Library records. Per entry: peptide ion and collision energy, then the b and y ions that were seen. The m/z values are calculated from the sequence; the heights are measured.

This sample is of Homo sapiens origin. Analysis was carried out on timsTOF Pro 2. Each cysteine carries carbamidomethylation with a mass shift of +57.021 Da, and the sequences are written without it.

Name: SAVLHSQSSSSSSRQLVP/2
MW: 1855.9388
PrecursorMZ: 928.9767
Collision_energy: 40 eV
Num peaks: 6
371.229 77 b4
508.288 100 b5
699.415 11 y6
723.378 47 b7
1047.543 63 y10
1486.724 26 y14

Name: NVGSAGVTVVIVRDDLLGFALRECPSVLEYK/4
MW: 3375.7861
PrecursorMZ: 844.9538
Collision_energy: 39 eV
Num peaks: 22
214.119 49 b2
271.140 100 b3
310.176 38 y2
326.189 42 y5(2+)
358.172 74 b4
429.209 79 b5
439.219 96 y3
552.303 57 y4
585.299 54 b7
686.347 46 b8
785.415 58 b9
798.441 56 b16(2+)
834.924 37 y14(2+)
883.494 44 b18(2+)
884.484 49 b10
948.008 73 y16(2+)
992.547 100 b20(2+)
997.568 93 b11
1063.035 72 y18(2+)
1124.529 66 y9
1296.696 40 y22(2+)
1320.202 44 b25(2+)

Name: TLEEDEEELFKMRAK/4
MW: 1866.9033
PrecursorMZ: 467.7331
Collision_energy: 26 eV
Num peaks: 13
344.182 93 b3
390.731 100 y6(2+)
447.273 80 y7(2+)
505.292 54 y4
576.316 73 y9(2+)
588.251 39 b5
633.386 71 y5
640.837 44 y10(2+)
698.350 56 y11(2+)
762.872 77 y12(2+)
780.455 57 y6
893.539 54 y7
1151.624 34 y9

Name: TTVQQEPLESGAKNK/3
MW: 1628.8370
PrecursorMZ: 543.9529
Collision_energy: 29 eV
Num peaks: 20
259.158 52 y5(2+)
261.156 50 y2
430.230 49 b4
472.264 100 y9(2+)
517.309 81 y5
536.785 87 y10(2+)
600.815 62 y11(2+)
604.341 48 y6
664.844 85 y12(2+)
687.331 54 b6
714.378 49 y13(2+)
733.384 34 y7
764.902 51 y14(2+)
784.384 36 b7
846.468 27 y8
897.468 43 b8
943.521 53 y9
1072.563 72 y10
1200.622 7 y11
1328.680 26 y12

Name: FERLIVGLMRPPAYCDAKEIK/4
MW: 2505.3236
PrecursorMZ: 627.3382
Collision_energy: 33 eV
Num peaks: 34
260.197 2 y2
277.118 24 b2
294.689 32 y5(2+)
352.203 22 y6(2+)
389.239 23 y3
408.242 21 b7(2+)
432.218 33 y7(2+)
433.219 17 b3
513.750 30 y8(2+)
517.334 33 y4
546.303 65 b4
588.372 12 y5
608.355 52 b10(2+)
646.321 27 y11(2+)
656.882 21 b11(2+)
659.388 71 b5
703.398 35 y6
705.408 15 b12(2+)
724.372 17 y12(2+)
740.927 100 b13(2+)
758.456 48 b6
789.892 25 y13(2+)
815.477 28 b7
822.458 46 b14(2+)
846.434 54 y14(2+)
863.429 42 y7
874.945 88 y15(2+)
924.479 19 y16(2+)
928.561 2 b8
959.987 41 b16(2+)
995.505 20 b17(2+)
1026.492 16 y8
1097.530 9 y9
1124.074 16 b19(2+)

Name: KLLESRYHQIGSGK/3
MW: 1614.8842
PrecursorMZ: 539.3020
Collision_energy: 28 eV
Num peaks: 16
295.169 37 y6(2+)
348.188 29 y4
461.272 21 y5
514.288 23 b8(2+)
566.797 30 y10(2+)
578.317 42 b9(2+)
589.330 15 y6
631.318 67 y11(2+)
634.859 40 b10(2+)
663.370 36 b11(2+)
687.860 100 y12(2+)
706.886 51 b12(2+)
726.389 16 y7
735.397 29 b13(2+)
744.402 25 y13(2+)
1132.586 12 y10

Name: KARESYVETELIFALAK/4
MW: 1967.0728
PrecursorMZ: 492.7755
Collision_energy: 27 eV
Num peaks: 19
331.234 49 y3
402.271 33 y4
417.727 39 b7(2+)
482.248 18 b8(2+)
532.772 73 b9(2+)
549.340 68 y5
572.315 46 b5
597.293 41 b10(2+)
653.836 3 b11(2+)
662.424 100 y6
710.378 36 b12(2+)
735.378 64 b6
775.508 8 y7
834.447 18 b7
904.550 22 y8
911.491 27 b16(2+)
963.489 23 b8
1064.537 24 b9
1193.580 36 b10

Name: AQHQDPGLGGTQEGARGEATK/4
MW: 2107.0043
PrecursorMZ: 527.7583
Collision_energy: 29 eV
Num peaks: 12
367.664 85 b7(2+)
395.214 100 y8(2+)
465.220 68 b4
580.247 51 b5
602.799 73 y12(2+)
631.310 96 y13(2+)
734.322 62 b7
789.421 27 y8
822.403 51 y17(2+)
847.406 51 b8
918.464 32 y9
1046.522 38 y10

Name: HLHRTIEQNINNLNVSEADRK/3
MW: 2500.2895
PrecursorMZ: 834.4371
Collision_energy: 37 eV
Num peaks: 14
353.180 77 y6(2+)
379.725 97 b6(2+)
565.297 83 b9(2+)
705.353 79 y6
792.424 82 b13(2+)
804.421 100 y7
849.445 99 b14(2+)
887.485 63 b7
918.464 55 y8
1015.543 95 b8
1031.548 48 y9
1100.049 97 b19(2+)
1145.591 72 y10
1259.634 93 y11

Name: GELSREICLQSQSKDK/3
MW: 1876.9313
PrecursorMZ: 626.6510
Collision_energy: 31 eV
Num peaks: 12
529.769 70 b9(2+)
593.798 100 b10(2+)
637.314 96 b11(2+)
672.331 69 b6
692.357 34 y6
785.415 71 b7
789.899 83 y13(2+)
820.416 70 y7
846.441 8 y14(2+)
945.446 60 b8
1058.530 30 b9
1093.531 68 y9

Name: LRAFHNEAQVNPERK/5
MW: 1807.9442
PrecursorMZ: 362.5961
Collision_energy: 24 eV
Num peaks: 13
265.158 81 y4(2+)
313.182 100 b5(2+)
341.230 52 b3
370.204 90 b6(2+)
371.714 93 y6(2+)
432.257 51 y3
434.725 83 b7(2+)
488.298 44 b4
529.309 71 y4
625.357 47 b5
643.352 55 y5
739.400 31 b6
868.442 29 b7